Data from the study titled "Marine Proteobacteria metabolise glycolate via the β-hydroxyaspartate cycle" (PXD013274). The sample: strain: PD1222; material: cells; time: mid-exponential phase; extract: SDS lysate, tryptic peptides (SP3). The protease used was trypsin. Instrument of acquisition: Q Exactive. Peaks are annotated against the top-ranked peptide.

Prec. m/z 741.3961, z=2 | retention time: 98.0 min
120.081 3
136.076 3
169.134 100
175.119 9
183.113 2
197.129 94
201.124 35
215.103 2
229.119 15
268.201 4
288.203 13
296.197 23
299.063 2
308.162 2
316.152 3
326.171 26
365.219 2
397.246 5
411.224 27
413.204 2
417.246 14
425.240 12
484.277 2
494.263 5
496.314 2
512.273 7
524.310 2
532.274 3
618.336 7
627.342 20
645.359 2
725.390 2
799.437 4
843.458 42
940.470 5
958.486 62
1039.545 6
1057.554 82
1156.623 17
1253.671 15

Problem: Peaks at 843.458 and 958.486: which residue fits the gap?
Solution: The observed gap, 115.028, agrees with the residue mass of aspartate (D), 115.027.

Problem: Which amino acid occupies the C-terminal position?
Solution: Arginine (R).

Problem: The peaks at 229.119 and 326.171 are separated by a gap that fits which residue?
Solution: It works out to 97.052, which fits proline (P) (residue mass 97.053).

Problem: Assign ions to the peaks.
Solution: 175.119 (y1 +R); 288.203 (y2 +L); 417.246 (y3 +E); 532.274 (y4 +D); 645.359 (y5 +L); 843.458 (y7 +TP); 958.486 (y8 +D); 1057.554 (y9 +V); 1156.623 (y10 +V); 1253.671 (y11 +P); 627.342 (y11²⁺); 229.119 (b2 +DL); 326.171 (b3 +P); 425.240 (b4 +V); 524.310 (b5 +V); 725.390 (y6-NH3); 940.470 (y8-H2O); 1039.545 (y9-H2O); 618.336 (y11-H2O²⁺); 308.162 (b3-H2O); 201.124 (a2); 397.246 (a4); 496.314 (a5); 169.134 (PV-CO internal); 197.129 (PV internal); 215.103 (VD internal); 296.197 (PVV internal); 316.152 (VDT internal); 411.224 (PVVD internal); 413.204 (VDTP internal); 512.273 (PVVDT internal)

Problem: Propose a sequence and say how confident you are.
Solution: DLPVVDTPLDELR (0.99)